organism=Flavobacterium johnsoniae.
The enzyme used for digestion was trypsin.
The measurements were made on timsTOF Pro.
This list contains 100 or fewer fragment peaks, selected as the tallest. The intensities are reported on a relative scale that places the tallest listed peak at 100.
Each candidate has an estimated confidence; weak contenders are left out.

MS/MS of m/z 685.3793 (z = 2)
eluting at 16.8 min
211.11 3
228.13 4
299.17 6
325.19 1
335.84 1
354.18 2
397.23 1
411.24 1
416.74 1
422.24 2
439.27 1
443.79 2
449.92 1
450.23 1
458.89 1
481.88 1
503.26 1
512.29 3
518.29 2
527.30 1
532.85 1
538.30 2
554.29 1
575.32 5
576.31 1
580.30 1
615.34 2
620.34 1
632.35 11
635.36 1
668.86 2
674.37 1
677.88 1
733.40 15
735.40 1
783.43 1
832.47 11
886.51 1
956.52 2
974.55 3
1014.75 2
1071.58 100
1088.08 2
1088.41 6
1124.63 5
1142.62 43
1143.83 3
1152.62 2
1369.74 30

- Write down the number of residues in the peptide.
  15 residues long.

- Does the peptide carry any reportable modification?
  No.

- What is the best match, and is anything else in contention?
  NIAPAAVTGTGKGGR (0.99)

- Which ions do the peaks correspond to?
  b2-NH3 (211.11), b2 (228.13), b3 (299.17), y9++ (416.74), b5-NH3 (450.23), y12-H2O++ (527.30), b6 (538.30), y6 (575.32), b7-NH3 (620.34), y7 (632.35), y8 (733.40), y9 (832.47), y11-H2O (956.52), y11 (974.55), y12 (1071.58), y13-H2O (1124.63), y13 (1142.62)

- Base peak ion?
  Ion y12 is the peak at m/z 1071.58: the last 12 residues (PAAVTGTGKGGR), charge 1+.

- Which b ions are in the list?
  b2, b3 and b6.